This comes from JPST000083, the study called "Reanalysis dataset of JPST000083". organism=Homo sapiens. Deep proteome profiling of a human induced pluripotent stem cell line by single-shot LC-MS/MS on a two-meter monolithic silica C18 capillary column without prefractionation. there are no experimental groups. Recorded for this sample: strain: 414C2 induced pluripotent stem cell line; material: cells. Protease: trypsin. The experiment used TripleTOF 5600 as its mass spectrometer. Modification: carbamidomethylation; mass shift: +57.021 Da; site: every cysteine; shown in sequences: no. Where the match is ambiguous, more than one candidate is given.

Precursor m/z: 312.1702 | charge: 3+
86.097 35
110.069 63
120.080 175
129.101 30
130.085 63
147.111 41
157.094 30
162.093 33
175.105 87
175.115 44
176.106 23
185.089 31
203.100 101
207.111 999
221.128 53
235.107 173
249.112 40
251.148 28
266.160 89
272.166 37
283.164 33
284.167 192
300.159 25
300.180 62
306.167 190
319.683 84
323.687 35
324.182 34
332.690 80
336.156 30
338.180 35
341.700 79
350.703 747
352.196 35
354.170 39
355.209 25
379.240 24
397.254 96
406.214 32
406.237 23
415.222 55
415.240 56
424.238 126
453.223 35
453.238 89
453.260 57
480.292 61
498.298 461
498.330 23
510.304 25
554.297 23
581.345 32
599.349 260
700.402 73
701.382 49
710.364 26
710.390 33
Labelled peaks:
86.097 imm. L/I
110.069 imm. H
120.080 imm. F
129.101 y1-18
130.085 y1-17
147.111 y1
207.111 a2
235.107 b2
251.148 internal-IH
266.160 y2-18
284.167 y2
300.180 y5^2
306.167 parent-18^3
336.156 b3
341.700 y6-18^2
350.703 y6^2
352.196 internal-TIH
397.254 y3
424.238 y7^2
480.292 y4-18
498.298 y4
581.345 y5-18
599.349 y5
700.402 y6
ID: SFTTTIHK
Confidence: 0.99
Formula: C42H67N11O13; Explained intensity: 74%; Bonds covered: 7 of 7; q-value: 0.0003; Source protein: Mitotic spindle assembly checkpoint protein MAD2A (MAD2L1, Q13257); Protein's organism: Homo sapiens; Measured neutral mass: 933.489 Da; Order taken from the database: none